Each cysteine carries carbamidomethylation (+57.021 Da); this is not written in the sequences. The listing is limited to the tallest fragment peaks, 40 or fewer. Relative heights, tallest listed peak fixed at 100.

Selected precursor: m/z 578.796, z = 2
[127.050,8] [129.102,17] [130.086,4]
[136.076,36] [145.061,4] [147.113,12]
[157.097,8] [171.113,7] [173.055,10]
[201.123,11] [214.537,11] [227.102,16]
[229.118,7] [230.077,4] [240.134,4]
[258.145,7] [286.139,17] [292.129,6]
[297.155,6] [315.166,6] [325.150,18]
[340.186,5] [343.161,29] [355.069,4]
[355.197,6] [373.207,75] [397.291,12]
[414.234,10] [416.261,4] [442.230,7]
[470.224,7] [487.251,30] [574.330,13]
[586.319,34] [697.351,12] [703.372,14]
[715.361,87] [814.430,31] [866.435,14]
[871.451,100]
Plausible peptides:
* GDLGVEVNPEK, 99%
Formula: C49H81N13O19 | Calculated mass: 1155.5772 Da | Share of listed intensity explained: 80% | Backbone bonds with an ion: 8 of 10 | Protein: Pyruvate kinase 1 (pyk1, Q55863) | Residues: 258-268 | Measured neutral mass: 1155.577 Da | Residues the ladder does not order: G1-D2, P9-E10
Identified fragments:
129.102 → y1-H2O
130.086 → y1-NH3
145.061 → a2
147.113 → y1
157.097 → int GV
171.113 → int LG
173.055 → b2
201.123 → int DL-CO
227.102 → int PE
229.118 → int DL
258.145 → a3
286.139 → b3
315.166 → a4
325.150 → b4-H2O
343.161 → b4
355.197 → y3-H2O
373.207 → y3
414.234 → a5
442.230 → b5
470.224 → y4-NH3
487.251 → y4
586.319 → y5
697.351 → y6-H2O
715.361 → y6
814.430 → y7
871.451 → y8

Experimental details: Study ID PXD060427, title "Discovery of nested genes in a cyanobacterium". The sample was sourced from Synechocystis sp. PCC 6803. The study combined ribosome profiling and deep proteomics to identify nested genes in the cyanobacterium Synechocystis sp. PCC 6803. FLAG-tagged proteins, including nested-gene products and their host-gene products, with sfGFP-FLAG as control, were expressed from a rhamnose-inducible plasmid and subjected to anti-FLAG co-immunoprecipitation in triplicate. Conditions of this sample: strain: PCC 6803; material: cells; genotype: wild type with plasmid pVZ322S expressing Slr1079-3xFLAG; treatment: bait: Slr1079-3xFLAG; time: 24 h after rhamnose induction; medium: CD medium (high-density cultivation); extract: anti-FLAG co-immunoprecipitation eluate. The peptides result from digestion with trypsin. The instrument was Q Exactive HF. Where isotope peaks gave a fragment's charge, it was converted to its singly charged m/z.